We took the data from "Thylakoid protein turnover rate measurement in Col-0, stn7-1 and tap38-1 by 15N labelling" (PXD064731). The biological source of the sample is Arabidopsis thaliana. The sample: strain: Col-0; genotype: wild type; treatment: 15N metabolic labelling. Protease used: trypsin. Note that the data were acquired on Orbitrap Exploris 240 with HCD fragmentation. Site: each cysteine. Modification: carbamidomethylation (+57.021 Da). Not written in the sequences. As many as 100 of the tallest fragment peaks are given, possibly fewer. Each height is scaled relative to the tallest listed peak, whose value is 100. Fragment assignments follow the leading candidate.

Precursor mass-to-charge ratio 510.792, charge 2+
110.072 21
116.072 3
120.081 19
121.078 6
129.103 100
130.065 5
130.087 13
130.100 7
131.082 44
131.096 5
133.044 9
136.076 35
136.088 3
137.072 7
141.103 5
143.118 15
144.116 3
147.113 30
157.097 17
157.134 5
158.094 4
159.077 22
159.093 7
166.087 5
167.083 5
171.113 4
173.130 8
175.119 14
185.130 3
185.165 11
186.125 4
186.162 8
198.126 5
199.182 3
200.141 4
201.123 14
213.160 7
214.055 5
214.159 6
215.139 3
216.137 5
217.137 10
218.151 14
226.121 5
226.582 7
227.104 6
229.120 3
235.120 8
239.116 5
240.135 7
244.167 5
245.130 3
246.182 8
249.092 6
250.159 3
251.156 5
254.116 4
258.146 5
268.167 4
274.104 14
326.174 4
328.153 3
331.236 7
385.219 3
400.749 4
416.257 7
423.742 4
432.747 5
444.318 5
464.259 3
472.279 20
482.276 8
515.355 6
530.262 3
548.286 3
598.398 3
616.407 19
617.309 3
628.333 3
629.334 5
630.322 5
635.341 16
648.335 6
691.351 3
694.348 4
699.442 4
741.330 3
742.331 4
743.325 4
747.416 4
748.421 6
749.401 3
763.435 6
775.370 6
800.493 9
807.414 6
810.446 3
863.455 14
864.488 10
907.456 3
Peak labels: y1 (147.113) | y2 (218.151) | y3 (331.236) | y4 (444.318) | y5 (515.355) | y6 (616.407) | y7 (763.435) | y8 (864.488) | y8++ (432.747) | y9++ (482.276) | b2 (157.097) | b3 (258.146) | y1-NH3 (130.087) | y2-H2O (200.141) | y2-NH3 (201.123) | y6-H2O (598.398) | y7-CH4SO (699.442) | y8-CH4SO (800.493) | y8-CH4SO++ (400.749) | y8-H2O++ (423.742) | b3-H2O (240.135) | a2 (129.103)
Leading candidate: GVTM[+15.9949]TALLAK - very high, 99%
Mods: oxidation on M4
Monoisotopic mass: 1019.5685 Da
Explained intensity: 34%
Backbone bonds with an ion: 9 of 9
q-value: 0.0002
Observed mass: 1019.569 Da